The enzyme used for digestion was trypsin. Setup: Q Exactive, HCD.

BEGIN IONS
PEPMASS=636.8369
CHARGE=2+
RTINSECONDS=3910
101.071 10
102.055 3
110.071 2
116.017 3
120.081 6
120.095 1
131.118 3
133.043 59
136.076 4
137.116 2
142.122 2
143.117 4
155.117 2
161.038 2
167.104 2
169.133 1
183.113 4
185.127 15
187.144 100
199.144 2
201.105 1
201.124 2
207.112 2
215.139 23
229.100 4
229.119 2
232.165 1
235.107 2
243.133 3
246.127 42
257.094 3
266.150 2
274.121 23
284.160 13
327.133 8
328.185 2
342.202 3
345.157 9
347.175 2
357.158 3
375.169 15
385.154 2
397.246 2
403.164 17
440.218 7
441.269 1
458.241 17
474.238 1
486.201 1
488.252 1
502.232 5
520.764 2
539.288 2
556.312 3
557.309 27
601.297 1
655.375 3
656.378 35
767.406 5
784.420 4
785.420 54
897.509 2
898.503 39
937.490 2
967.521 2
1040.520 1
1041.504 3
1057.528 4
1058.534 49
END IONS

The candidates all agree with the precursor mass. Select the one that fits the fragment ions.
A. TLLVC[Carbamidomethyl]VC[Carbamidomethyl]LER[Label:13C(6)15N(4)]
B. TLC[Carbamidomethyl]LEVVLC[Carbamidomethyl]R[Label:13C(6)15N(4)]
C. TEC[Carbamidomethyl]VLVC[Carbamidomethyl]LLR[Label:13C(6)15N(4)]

Which one? B, TLC[Carbamidomethyl]LEVVLC[Carbamidomethyl]R[Label:13C(6)15N(4)].

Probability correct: 0.99
Fragment matches: 185.127 [y1] | 345.157 [y2] | 458.241 [y3] | 557.309 [y4] | 656.378 [y5] | 785.420 [y6] | 898.503 [y7] | 1058.534 [y8] | 215.139 [b2] | 375.169 [b3] | 488.252 [b4] | 767.406 [y6-18] | 1040.520 [y8-18] | 1041.504 [y8-17] | 520.764 [y8-18^2] | 357.158 [b3-18] | 187.144 [a2] | 347.175 [a3] | 199.144 [internal VV] | 201.124 [internal EV-28] | 229.119 [internal EV] | 243.133 [internal LE] | 246.127 [internal LC[Carbamidomethyl]-28] | 274.121 [internal LC[Carbamidomethyl]] | 328.185 [internal EVV] | 342.202 [internal LEV] | 385.154 [internal C[Carbamidomethyl]LE-18] | 403.164 [internal C[Carbamidomethyl]LE] | 441.269 [internal LEVV] | 502.232 [internal C[Carbamidomethyl]LEV] | 102.055 [immonium E] | 133.043 [immonium C(cam)]